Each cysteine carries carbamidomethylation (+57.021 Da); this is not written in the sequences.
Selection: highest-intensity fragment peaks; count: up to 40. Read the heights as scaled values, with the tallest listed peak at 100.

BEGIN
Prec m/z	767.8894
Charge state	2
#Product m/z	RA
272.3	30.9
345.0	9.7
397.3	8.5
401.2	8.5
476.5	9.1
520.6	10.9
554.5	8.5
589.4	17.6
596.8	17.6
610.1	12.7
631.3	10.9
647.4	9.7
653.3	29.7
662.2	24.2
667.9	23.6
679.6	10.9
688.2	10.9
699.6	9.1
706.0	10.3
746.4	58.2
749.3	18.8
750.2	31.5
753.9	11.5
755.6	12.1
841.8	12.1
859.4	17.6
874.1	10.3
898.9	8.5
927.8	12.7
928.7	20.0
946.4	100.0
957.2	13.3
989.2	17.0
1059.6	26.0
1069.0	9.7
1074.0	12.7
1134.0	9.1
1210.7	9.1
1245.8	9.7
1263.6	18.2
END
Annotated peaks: 272.3 y(2); 401.2 y(3); 631.3 y(5); 746.4 y(6); 859.4 y(7); 946.4 y(8); 1059.6 y(9); 589.4 b(5); 1263.6 b(11)
Call: FSQLLSLDTEEPR [99%]
PTMs: none
Elemental formula: C67H107N17O24
Precursor mass error: -2.1 ppm
Matched intensity: 40%
Observed mass: 1533.764 Da
Order not shown by the fragments: F1-L4, T9-E10, P12-R13

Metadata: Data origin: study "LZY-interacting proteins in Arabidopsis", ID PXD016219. Sample source (organism): Arabidopsis thaliana. The study seeks proteins that interact with LAZY1-LIKE (LZY) proteins, which control the gravitropic set point angle of Arabidopsis roots. GFP-tagged LZY2 and LZY3, or GFP alone as a control, were immunoprecipitated from transgenic seedlings and the co-purified proteins were identified by LC-MS/MS. Conditions of this sample: material: whole seedlings; time: 2 weeks old; extract: anti-GFP immunoprecipitate. Enzyme: trypsin. MS/MS acquired on LTQ Orbitrap. Fragment tolerance: 0.5 m/z.